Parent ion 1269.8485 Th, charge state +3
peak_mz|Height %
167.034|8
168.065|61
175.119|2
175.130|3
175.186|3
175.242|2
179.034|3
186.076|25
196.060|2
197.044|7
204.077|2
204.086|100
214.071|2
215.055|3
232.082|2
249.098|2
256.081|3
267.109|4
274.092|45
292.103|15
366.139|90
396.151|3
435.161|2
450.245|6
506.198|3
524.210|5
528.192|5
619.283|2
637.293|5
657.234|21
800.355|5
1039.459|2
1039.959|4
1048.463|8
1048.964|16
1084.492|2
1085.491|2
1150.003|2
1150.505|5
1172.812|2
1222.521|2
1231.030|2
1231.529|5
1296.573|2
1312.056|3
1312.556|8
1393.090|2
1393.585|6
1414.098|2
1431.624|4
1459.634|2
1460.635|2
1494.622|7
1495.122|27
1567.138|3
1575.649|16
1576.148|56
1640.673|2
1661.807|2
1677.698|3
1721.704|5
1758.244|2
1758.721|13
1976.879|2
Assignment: EHEGAIYPDN(+1913.68)TTDFQR as its M+1 isotope, probability 90%
Formula: C154H236N28O83 | Calculated mass: 3805.5107 Da | Precursor neutral mass: 3806.524 Da (M+1 peak)
Peak labels: 175.119 y(1), 450.245 y(3), 267.109 b(2), 396.151 b(3), 524.210 b(5), 637.293 b(6), 800.355 b(7), 249.098 b(2)-H2O, 435.161 b(4)-H2O, 506.198 b(5)-H2O, 619.283 b(6)-H2O, 168.065 ox HexNAc-2H2O, 186.076 ox HexNAc-H2O, 204.086 ox HexNAc, 274.092 ox NeuAc-H2O, 292.103 ox NeuAc, 366.139 ox HexHexNAc, 528.192 ox Hex2HexNAc, 657.234 ox HexHexNAcNeuAc, 1048.463 Y1 2+, 1150.003 Y2 2+, 1231.030 Y3 2+, 1312.056 Y4 2+, 1393.090 Y5 2+, 1048.964 Y1 2+ iso1, 1150.505 Y2 2+ iso1, 1231.529 Y3 2+ iso1, 1312.556 Y4 2+ iso1, 1393.585 Y5 2+ iso1

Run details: Recorded for this sample: material: plasma. Digest: trypsin. Note that fragmentation was by HCD.